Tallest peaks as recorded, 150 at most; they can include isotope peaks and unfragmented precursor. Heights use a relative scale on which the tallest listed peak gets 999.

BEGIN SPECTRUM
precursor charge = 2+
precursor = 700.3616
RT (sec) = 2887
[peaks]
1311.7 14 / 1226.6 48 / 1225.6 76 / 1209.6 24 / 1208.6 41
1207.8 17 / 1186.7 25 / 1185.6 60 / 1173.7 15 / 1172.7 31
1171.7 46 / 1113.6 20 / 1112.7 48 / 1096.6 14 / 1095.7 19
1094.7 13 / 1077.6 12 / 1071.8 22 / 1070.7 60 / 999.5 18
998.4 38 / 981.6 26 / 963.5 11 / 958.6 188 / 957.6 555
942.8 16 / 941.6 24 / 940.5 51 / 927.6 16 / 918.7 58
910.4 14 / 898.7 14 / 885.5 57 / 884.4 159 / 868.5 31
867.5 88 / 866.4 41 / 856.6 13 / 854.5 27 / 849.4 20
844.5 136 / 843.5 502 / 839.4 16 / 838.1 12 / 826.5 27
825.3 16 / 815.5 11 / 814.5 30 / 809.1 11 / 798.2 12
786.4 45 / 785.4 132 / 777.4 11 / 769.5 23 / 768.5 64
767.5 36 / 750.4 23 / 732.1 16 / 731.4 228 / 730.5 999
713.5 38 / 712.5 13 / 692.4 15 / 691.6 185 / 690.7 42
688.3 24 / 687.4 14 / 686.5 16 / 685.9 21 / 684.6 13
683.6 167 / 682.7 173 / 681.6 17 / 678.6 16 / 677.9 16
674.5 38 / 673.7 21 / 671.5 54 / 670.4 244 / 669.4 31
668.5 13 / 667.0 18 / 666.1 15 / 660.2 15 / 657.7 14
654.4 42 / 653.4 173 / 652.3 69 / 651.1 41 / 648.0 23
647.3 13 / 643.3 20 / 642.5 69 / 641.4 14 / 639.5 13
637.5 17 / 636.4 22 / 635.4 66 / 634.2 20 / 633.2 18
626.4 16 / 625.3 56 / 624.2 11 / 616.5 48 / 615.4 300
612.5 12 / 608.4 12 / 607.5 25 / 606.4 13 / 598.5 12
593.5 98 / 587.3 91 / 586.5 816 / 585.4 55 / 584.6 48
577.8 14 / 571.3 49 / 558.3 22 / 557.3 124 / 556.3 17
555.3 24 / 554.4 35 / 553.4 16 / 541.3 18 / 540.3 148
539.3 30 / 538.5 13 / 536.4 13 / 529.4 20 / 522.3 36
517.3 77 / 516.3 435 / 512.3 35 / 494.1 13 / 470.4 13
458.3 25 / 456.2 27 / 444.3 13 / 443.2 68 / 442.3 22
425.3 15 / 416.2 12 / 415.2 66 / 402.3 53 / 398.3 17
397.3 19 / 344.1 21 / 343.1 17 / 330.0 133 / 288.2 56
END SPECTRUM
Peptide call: VDDLNLDVNNIR [99%]
Elemental formula: C58H98N18O22
Calculated monoisotopic mass: 1398.7103 Da
Matched intensity: 64%
Bond coverage: 10 of 11
Observed mass: 1398.709 Da
Fragment assignments:
  288.2 y2
  330.0 b3
  402.3 y3
  415.2 a4
  443.2 b4
  444.3 b4 iso1
  516.3 y4
  517.3 y4 iso1
  539.3 b5-H2O
  540.3 b5-NH3
  541.3 b5-NH3 iso1
  557.3 b5
  558.3 b5 iso1
  593.5 y10²⁺
  615.4 y5
  616.5 y5 iso1
  652.3 b6-H2O
  653.4 b6-NH3
  654.4 b6-NH3 iso1
  670.4 b6
  671.5 b6 iso1
  691.6 parent-H2O²⁺
  713.5 y6-NH3
  730.5 y6
  731.4 y6 iso1
  767.5 b7-H2O
  768.5 b7-NH3
  769.5 b7-NH3 iso1
  785.4 b7
  786.4 b7 iso1
  826.5 y7-NH3
  843.5 y7
  844.5 y7 iso1
  866.4 b8-H2O
  867.5 b8-NH3
  868.5 b8-NH3 iso1
  884.4 b8
  885.5 b8 iso1
  957.6 y8
  958.6 y8 iso1
  981.6 b9-NH3
  1070.7 y9
  1071.8 y9 iso1
  1185.6 y10
  1186.7 y10 iso1
  1208.6 b11-NH3
  1209.6 b11-NH3 iso1
  1225.6 b11
  1226.6 b11 iso1

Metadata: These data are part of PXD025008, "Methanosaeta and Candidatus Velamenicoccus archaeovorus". Recorded for this sample: run type: fraction series; organism: Methanosaeta and Candidatus Velamenicoccus archaeovorus (enrichment culture); material: cells; medium: methanogenic medium with limonene as carbon source; extract: 10 000 S pellet (10kS cells); fraction: gel slice 01. Proteins were subjected to digestion with trypsin. MS instrument: LTQ Orbitrap Velos | fragmentation: CID. Fragment tolerance: 0.5 m/z.